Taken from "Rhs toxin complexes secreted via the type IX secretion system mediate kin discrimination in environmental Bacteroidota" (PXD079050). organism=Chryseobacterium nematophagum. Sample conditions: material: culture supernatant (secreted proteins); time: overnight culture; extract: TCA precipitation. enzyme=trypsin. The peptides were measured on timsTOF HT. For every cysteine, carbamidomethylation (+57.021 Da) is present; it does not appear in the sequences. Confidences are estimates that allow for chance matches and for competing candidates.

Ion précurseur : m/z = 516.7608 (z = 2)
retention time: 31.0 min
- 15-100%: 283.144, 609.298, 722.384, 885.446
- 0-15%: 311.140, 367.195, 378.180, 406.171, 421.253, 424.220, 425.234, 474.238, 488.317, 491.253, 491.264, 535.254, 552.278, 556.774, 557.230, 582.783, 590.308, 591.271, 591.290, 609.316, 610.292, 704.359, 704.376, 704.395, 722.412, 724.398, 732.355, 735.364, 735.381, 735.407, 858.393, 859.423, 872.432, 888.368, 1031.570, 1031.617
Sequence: FYIGQGYGK (0.99)
PTMs: none
Calculated monoisotopic mass: 1031.5076 Da
Precursor error: -0.6 ppm
Backbone bonds with an ion: 6 of 8
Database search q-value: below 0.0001
Source protein: DUF3575 domain-containing protein (D1632_17040, A0A3M7L974)
Position in protein: 102-110
Precursor neutral mass: 1031.507 Da
Residues the ladder does not order: Y7-K9
Fragment annotation:
* 283.144 = a2
* 311.140 = b2
* 367.195 = y3
* 406.171 = internal-GQGY
* 424.220 = b3
* 535.254 = y5-NH3
* 552.278 = y5
* 591.290 = b5-H2O
* 609.298 = b5
* 722.384 = y7
* 885.446 = y8